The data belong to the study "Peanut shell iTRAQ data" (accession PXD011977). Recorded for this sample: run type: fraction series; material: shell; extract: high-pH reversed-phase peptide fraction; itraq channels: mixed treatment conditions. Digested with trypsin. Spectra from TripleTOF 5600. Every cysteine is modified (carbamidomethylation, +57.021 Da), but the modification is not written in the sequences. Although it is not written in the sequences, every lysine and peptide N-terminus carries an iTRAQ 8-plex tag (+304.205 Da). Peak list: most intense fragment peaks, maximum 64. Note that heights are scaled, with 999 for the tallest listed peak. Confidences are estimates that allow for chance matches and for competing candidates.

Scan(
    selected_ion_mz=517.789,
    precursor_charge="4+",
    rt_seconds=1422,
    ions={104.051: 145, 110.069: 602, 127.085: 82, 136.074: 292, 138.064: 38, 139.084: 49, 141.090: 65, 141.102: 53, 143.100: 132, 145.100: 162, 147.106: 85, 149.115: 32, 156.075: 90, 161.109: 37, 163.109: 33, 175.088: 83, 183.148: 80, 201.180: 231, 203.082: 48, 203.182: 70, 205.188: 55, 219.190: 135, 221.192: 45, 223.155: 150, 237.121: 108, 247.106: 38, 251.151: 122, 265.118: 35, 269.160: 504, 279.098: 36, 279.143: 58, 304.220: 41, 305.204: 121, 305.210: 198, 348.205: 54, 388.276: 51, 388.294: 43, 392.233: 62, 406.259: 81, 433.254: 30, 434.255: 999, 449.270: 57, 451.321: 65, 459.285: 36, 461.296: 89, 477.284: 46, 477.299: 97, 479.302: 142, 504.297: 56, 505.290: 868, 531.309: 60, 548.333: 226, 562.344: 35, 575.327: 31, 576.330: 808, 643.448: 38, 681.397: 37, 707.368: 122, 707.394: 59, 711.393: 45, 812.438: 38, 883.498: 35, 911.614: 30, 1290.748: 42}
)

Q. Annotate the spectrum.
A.
y2 +HI	269.160
y4 +PI	479.302
y5 +K	911.614
y8 +TYD	1290.748
y9++ +A	681.397
b1 +E	434.255
b2 +A	505.290
b3 +A	576.330
b4 +M	707.368
y2-H2O	251.151
a1	406.259
a2	477.299
a3	548.333
internal TY-H2O	247.106
internal TY	265.118
internal YD	279.098
internal PIH	348.205
internal KPI	643.448
internal YDK	711.393
immonium M	104.051
immonium H	110.069
immonium Y	136.074

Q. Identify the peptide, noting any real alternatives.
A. EAAMATYDKPIHI
Confidence: 0.99
Lower-ranked matches: none close

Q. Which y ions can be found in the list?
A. y2, y4, y5, y8 and y9.

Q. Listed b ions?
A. b1, b2, b3 and b4.

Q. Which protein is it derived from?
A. Dihydrolipoyl dehydrogenase (Ahy_B01g055422, A0A445AW73), residues 497 to 509 (shared; other genes: 1).

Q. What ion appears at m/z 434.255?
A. The signal at m/z 434.255 is annotated b1: the first residue (E), charge 1+.